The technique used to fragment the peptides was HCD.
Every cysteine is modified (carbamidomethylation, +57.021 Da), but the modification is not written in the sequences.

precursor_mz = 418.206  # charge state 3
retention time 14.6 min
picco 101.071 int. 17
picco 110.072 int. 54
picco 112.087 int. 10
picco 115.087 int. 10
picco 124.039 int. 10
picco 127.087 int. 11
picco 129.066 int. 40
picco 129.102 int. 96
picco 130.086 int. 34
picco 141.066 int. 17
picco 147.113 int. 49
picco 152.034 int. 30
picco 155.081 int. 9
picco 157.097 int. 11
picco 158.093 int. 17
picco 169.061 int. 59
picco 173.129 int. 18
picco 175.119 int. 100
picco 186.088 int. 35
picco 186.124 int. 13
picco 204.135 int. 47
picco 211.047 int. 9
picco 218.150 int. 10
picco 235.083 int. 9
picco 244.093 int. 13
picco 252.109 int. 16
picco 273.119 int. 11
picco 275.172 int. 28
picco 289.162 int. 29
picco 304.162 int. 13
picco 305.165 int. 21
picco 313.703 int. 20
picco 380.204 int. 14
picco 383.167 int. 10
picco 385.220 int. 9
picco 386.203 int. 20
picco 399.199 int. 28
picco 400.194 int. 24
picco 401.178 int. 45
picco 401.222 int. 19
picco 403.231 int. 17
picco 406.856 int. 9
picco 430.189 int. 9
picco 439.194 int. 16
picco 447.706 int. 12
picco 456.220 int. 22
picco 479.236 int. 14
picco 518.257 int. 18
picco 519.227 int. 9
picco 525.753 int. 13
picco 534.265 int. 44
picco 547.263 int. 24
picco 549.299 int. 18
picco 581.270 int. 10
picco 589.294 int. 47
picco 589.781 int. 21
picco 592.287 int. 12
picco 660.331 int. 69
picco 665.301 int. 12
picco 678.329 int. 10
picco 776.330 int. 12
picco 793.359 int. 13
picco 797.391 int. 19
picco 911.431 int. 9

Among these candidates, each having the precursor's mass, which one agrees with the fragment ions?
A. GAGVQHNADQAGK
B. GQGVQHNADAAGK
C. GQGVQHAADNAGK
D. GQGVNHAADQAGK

D, peptide GQGVNHAADQAGK. Number of matched b and y ions: 9 for A, 7 for B, 8 for C and 13 for D.

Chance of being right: 0.99
Interpreted peaks: 147.113 is y1, 204.135 is y2, 275.172 is y3, 403.231 is y4, 518.257 is y5, 589.294 is y6, 660.331 is y7, 797.391 is y8, 399.199 is y8(2+), 911.431 is y9, 534.265 is y11(2+), 186.088 is b2, 456.220 is b5, 129.102 is y1-H2O, 130.086 is y1-NH3, 186.124 is y2-H2O, 385.220 is y4-H2O, 386.203 is y4-NH3, 447.706 is y9-NH3(2+), 525.753 is y11-NH3(2+), 589.781 is y12-NH3(2+), 169.061 is b2-NH3, 439.194 is b5-NH3, 158.093 is a2, 129.066 is internal AG, 157.097 is internal GV, 244.093 is internal DQ, 252.109 is internal NH, 101.071 is imm. Q, 110.072 is imm. H